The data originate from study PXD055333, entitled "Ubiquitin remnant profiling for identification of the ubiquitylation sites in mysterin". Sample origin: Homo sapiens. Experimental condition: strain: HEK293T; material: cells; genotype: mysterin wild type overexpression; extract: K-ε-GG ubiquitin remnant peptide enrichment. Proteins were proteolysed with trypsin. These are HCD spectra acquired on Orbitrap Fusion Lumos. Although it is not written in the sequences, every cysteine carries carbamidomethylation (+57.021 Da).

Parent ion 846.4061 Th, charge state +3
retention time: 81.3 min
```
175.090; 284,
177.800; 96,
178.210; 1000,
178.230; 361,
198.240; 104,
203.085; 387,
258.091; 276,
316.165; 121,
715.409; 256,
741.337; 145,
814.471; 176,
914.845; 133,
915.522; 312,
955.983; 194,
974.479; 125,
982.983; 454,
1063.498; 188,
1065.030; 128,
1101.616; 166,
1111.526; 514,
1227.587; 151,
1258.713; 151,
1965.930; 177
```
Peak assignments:
ion	m/z
y6	715.409
y7 +V	814.471
y8 +T	915.522
y10 +TK(+114.04)	1258.713
y16^2	982.983
y18^2 +PC	1111.526
b2 +AM	203.085
b3 +L	316.165
y16-NH3^2	974.479
a2	175.090
int(PC)	258.091
Ranked matches:
#1 AMLPCPDYDTDTK(+114.04)TVLDQALR [high]
Precursor error: +1.1 ppm
Matched intensity: 52%
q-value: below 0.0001
Observed mass: 2536.196 Da
Residues whose order the peaks leave open: A1-M2, P4-C5, P6-D11, T12-K13, L16-R21